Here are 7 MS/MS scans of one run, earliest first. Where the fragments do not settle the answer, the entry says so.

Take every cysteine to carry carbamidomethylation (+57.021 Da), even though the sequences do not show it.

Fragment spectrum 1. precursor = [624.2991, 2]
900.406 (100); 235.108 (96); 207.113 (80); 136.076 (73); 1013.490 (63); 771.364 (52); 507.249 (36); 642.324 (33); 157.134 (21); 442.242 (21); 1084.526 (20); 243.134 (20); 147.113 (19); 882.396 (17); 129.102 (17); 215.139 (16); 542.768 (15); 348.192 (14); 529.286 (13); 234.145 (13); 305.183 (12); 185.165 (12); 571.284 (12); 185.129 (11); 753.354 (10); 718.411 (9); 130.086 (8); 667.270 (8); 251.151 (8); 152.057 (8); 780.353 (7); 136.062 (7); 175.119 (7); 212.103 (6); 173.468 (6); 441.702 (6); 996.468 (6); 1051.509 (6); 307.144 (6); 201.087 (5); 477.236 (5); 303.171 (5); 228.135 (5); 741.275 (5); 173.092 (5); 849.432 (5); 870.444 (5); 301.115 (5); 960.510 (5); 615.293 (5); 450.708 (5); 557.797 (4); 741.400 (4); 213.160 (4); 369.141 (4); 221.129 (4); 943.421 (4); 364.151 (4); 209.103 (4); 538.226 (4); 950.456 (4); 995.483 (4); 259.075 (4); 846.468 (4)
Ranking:
1) YAIEEAEHASK (99%)
Molecular formula: C54H82N14O20
Monoisotopic mass: 1246.5830 Da
Precursor error: +0.5 ppm
Peak identities:
- 147.113: y_1
- 234.145: y_2
- 305.183: y_3
- 442.242: y_4
- 571.284: y_5
- 642.324: y_6
- 771.364: y_7
- 900.406: y_8
- 450.708: y_8²⁺
- 1013.490: y_9
- 507.249: y_9²⁺
- 1084.526: y_10
- 542.768: y_10²⁺
- 235.108: b_2
- 348.192: b_3
- 477.236: b_4
- 943.421: b_8
- 129.102: y_1-H2O
- 130.086: y_1-NH3
- 753.354: y_7-H2O
- 882.396: y_8-H2O
- 441.702: y_8-H2O²⁺
- 995.483: y_9-H2O
- 996.468: y_9-NH3
- 207.113: a_2
- 615.293: prec-H2O²⁺
- 157.134: internal AI-CO
- 173.092: internal EA-CO
- 185.129: internal AI
- 201.087: internal EA
- 209.103: internal HA
- 215.139: internal IE-CO
- 243.134: internal IE
- 136.076: Imm-Y

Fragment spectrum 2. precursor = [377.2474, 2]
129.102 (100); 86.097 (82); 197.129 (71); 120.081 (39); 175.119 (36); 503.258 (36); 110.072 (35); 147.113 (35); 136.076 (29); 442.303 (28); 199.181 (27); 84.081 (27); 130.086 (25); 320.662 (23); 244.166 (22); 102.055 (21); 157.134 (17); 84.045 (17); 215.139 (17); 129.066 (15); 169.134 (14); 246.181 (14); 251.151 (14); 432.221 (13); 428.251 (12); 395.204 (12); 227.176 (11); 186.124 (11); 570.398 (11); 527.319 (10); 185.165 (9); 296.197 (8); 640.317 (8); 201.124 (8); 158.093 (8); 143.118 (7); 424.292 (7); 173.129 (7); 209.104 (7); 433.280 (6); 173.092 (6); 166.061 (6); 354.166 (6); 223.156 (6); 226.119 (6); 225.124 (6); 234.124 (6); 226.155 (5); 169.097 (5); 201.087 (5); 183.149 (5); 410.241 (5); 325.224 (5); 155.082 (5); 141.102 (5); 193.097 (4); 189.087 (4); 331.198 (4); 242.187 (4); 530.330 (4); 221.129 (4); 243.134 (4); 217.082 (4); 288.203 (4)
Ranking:
1) ILVPSPK (85%)
2) none of these (15%)
Molecular formula: C36H64N8O9
Monoisotopic mass: 752.4796 Da
Precursor error: +0.8 ppm
Peak identities:
- 147.113: y_1
- 244.166: y_2
- 331.198: y_3
- 428.251: y_4
- 527.319: y_5
- 227.176: b_2
- 129.102: y_1-H2O
- 130.086: y_1-NH3
- 226.155: y_2-H2O
- 410.241: y_4-H2O
- 199.181: a_2
- 84.081: Imm-K-NH3
- 86.097: Imm-L/I

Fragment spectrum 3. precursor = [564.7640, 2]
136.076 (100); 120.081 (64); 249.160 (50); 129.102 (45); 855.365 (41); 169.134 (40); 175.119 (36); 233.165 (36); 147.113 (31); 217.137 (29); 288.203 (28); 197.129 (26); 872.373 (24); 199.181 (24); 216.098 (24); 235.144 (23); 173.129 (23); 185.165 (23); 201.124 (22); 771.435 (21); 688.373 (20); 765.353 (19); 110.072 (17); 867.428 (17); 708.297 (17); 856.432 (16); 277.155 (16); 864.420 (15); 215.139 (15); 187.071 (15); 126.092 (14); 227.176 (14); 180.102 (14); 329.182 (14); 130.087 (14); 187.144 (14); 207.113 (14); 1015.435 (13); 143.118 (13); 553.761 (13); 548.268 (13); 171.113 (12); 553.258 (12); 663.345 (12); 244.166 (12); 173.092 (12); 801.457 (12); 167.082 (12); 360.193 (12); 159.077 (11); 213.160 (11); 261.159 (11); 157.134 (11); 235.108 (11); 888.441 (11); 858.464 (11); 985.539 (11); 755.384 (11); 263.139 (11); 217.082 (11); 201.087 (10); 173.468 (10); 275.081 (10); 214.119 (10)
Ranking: unassigned

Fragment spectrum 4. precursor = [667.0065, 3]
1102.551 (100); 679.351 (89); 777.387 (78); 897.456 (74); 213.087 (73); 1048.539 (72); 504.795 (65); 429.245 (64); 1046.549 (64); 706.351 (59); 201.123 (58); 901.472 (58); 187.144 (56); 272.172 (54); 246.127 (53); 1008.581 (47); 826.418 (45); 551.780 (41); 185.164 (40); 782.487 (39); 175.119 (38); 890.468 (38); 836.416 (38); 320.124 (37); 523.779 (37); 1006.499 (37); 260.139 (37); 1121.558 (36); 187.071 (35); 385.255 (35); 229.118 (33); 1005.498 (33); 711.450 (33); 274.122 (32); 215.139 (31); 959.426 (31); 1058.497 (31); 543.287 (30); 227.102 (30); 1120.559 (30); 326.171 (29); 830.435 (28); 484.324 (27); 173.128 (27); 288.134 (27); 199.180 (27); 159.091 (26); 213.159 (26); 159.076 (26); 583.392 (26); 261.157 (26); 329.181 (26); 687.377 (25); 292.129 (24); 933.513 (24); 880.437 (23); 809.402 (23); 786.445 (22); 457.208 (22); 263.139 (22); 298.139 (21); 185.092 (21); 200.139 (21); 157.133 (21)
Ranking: unidentified

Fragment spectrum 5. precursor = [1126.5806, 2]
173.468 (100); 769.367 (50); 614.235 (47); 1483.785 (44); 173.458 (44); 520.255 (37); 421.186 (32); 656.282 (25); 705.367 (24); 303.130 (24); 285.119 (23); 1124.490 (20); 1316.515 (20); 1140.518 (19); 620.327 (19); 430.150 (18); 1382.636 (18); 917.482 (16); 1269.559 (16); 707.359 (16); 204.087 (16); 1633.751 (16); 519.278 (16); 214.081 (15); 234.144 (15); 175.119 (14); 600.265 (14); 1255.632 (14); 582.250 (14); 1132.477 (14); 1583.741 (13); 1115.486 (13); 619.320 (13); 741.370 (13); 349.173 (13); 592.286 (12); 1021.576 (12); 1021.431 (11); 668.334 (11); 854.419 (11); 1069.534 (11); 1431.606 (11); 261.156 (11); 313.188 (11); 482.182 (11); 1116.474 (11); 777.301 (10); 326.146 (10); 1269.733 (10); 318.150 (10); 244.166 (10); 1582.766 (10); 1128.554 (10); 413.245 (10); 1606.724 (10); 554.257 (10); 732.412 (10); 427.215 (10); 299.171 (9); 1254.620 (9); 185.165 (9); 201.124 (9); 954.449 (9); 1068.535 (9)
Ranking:
1) AVM[Oxidation]HSNIPLDQLGQIVVCNK (90%)
Molecular formula: C96H162N28O30S2
Monoisotopic mass: 2251.1453 Da
Precursor error: +0.6 ppm
Peak identities:
- 261.156: y_2
- 421.186: y_3
- 520.255: y_4
- 619.320: y_5
- 732.412: y_6
- 917.482: y_8
- 1483.785: y_13
- 318.150: b_3
- 656.282: b_6
- 769.367: b_7
- 668.334: b_12²⁺
- 1255.632: y_11-H2O
- 592.286: b_6-CH4SO
- 705.367: b_7-CH4SO
- 741.370: a_7
- 299.171: internal QLG

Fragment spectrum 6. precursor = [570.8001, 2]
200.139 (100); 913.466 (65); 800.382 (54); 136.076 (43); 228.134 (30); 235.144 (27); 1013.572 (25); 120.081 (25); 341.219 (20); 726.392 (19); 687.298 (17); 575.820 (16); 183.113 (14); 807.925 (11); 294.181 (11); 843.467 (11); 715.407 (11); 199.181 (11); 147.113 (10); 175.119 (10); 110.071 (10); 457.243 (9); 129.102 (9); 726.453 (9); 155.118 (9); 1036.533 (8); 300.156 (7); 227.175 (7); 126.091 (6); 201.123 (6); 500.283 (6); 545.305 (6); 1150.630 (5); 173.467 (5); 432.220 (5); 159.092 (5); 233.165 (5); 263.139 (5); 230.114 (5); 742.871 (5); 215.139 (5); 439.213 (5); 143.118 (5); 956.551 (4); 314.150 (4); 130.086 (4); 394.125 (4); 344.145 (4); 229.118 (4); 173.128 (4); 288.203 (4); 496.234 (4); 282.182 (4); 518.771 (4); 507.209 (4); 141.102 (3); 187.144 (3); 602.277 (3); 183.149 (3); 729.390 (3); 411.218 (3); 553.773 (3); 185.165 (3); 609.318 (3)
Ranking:
1) NLLLDDYFK (90%)
Molecular formula: C54H81N11O16
Monoisotopic mass: 1139.5863 Da
Precursor error: -0.6 ppm
Peak identities:
- 147.113: y_1
- 294.181: y_2
- 457.243: y_3
- 687.298: y_5
- 800.382: y_6
- 913.466: y_7
- 228.134: b_2
- 341.219: b_3
- 129.102: y_1-H2O
- 130.086: y_1-NH3
- 200.139: a_2
- 199.181: internal LL-CO
- 201.123: internal LD-CO
- 227.175: internal LL
- 229.118: internal LD
- 344.145: internal LDD
- 394.125: internal DDY
- 507.209: internal LDDY
- 120.081: Imm-F
- 136.076: Imm-Y

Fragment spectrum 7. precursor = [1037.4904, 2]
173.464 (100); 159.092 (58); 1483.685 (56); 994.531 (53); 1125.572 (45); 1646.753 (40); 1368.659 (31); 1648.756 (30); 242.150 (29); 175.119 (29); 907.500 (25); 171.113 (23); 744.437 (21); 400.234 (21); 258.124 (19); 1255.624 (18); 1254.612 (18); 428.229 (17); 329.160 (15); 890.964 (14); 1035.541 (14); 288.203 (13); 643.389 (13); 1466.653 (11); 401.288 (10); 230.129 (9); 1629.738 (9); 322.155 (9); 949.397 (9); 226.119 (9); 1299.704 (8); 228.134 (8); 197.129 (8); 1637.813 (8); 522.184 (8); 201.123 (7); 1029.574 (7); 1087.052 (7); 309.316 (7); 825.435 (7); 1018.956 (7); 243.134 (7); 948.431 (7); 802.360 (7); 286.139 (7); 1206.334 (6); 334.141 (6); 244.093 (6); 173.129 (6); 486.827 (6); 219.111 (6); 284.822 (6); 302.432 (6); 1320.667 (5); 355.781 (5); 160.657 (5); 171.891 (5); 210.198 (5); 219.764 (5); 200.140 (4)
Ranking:
1) VAAWYDNEMSYTNQLIR (99%)
Molecular formula: C92H136N24O29S
Monoisotopic mass: 2072.9626 Da
Precursor error: +1.8 ppm
Peak identities:
- 175.119: y_1
- 288.203: y_2
- 401.288: y_3
- 643.389: y_5
- 744.437: y_6
- 907.500: y_7
- 994.531: y_8
- 1125.572: y_9
- 1254.612: y_10
- 1368.659: y_11
- 1483.685: y_12
- 1646.753: y_13
- 171.113: b_2
- 242.150: b_3
- 428.229: b_4
- 949.397: b_8
- 1466.653: y_12-NH3
- 802.360: b_7-H2O
- 400.234: a_4
- 230.129: internal AW-CO
- 244.093: internal NE
- 258.124: internal AW
- 329.160: internal AAW
- 522.184: internal YDNE
- 159.092: Imm-W
- 1255.624: y_10 isotope

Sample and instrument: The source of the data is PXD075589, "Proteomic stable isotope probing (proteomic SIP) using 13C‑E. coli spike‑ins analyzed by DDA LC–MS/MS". Benchmarking of proteomic stable isotope probing: peptides from E. coli grown with defined 13C enrichment (2%, 5%, 50%) were spiked into mouse fecal microbiome peptides at 10:1 or 100:1 ratios, in triplicate. The aim was to assess detection and atom% quantification of labeled peptides in a complex community background. Conditions of this sample: organism: mouse gut microbiome with Escherichia coli spike-in; material: feces peptides spiked with E. coli peptides; treatment: 13C-labeled E. coli peptide spike-in; dose: 2 atom% 13C. Digest: trypsin. Instrument: Orbitrap Fusion, HCD.